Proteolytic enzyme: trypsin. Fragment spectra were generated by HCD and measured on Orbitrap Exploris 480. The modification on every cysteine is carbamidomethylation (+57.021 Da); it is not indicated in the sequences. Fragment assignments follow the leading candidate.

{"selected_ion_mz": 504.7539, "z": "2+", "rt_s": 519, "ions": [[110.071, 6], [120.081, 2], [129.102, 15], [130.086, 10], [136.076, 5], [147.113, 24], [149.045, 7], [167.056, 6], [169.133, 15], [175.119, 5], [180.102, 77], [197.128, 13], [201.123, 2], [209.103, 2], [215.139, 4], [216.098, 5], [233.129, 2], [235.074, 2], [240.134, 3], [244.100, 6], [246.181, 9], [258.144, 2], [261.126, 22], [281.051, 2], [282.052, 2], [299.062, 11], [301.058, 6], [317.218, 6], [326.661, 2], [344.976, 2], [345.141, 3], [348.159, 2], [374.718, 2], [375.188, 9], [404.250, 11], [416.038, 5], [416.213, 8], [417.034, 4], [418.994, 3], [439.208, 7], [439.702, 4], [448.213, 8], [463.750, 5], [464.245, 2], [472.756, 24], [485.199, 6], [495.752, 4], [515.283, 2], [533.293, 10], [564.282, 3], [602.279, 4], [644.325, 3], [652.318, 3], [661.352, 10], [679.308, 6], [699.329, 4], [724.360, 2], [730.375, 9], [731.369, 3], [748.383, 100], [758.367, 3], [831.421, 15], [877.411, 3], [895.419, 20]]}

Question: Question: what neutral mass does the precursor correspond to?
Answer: It is 1007.493 Da, since (m/z − 1.00728) × 2 gives that value.

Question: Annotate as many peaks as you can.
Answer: y7 748.383, prec-CH4SO^2 472.756, y1 147.113, b2 261.126, y8 895.419, y8-CH4SO 831.421, y1-H2O 129.102, b2-CH4SO 197.128, y4 404.250, y1-NH3 130.086, y5 533.293, y6 661.352, y7-H2O 730.375, y2 246.181, y8-CH4SO^2 416.213, y8^2 448.213, y8-H2O^2 439.208, y3 317.218, SQ internal 216.098, b7-CH4SO 699.329, y8-NH3^2 439.702, prec-H2O^2 495.752, SQE internal 345.141, y6-NH3 644.325, y8-H2O 877.411, M(+15.99)S internal 235.074, y5-H2O^2 258.144, a2 233.129, b3 348.159, y5-H2O 515.283

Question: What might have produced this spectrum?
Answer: LM(+15.99)SQESAVK (0.99)

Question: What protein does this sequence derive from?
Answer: NADH-quinone oxidoreductase subunit N (nuoN_1, D6B682, Streptomyces albidoflavus), residues 208 to 216 (other genes whose proteins hold it: 1).

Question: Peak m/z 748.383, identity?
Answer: The peak at m/z 748.383 is y7: the last 7 residues (SQESAVK), charge 1+.

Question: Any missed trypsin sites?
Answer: It has none.

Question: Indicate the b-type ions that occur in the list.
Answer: b2 and b3.